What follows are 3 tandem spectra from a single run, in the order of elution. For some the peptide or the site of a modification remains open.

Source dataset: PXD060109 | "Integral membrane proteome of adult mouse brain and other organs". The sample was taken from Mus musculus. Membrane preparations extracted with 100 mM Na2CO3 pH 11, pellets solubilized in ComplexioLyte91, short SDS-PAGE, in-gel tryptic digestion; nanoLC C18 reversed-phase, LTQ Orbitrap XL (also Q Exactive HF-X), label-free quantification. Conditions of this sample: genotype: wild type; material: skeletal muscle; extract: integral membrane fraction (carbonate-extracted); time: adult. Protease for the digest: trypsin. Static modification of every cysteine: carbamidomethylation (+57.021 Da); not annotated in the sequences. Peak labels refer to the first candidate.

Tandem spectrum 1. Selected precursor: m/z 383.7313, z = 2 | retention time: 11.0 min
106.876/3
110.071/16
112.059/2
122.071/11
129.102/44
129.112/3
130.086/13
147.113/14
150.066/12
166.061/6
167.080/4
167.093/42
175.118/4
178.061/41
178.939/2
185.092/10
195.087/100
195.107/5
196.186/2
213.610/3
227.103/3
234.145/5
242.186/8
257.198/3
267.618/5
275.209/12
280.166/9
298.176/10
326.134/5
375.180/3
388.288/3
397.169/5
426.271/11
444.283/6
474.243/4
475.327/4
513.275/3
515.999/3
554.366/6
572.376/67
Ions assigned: y1 at 147.113 | y2 at 275.209 | y3 at 388.288 | y4 at 475.327 | y5 at 572.376 | b2 at 195.087 | y1-H2O at 129.102 | y1-NH3 at 130.086 | y2-H2O at 257.198 | y5-H2O at 554.366 | b5-H2O at 474.243 | a2 at 167.093 | int. PS-H2O at 167.080 | int. PS at 185.092 | int. IK at 242.186 | int. PSI-H2O at 280.166 | int. PSI at 298.176 | int. PSIK at 426.271 | H immonium at 110.071
Top hit: GHPSIKK (0.95)
PTMs: none; Calculated monoisotopic mass: 765.4497 Da; Explained intensity: 74%; Cleavages seen: 5 of 6; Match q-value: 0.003; Measured neutral mass: 765.448 Da; Order not fixed by the main ion series: G1-H2

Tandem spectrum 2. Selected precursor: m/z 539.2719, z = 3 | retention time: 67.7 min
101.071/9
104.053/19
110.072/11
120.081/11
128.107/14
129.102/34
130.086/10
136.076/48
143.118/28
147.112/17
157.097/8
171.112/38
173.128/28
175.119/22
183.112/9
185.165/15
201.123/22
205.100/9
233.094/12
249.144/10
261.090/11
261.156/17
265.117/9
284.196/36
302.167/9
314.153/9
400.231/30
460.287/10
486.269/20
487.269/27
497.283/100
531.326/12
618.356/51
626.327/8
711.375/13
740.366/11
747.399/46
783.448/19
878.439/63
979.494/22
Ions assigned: no assignments
Top hit: unidentified
Measured neutral mass: 1614.794 Da

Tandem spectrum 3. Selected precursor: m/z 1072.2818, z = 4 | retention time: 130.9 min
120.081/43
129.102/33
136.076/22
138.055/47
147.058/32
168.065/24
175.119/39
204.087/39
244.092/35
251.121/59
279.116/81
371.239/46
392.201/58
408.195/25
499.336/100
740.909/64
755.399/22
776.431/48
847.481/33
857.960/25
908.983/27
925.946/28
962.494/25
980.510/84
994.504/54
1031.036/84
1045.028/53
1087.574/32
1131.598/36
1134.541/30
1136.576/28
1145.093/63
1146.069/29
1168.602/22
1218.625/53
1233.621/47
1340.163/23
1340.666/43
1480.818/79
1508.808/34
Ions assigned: no assignments
Top hit: unknown
Measured neutral mass: 4285.098 Da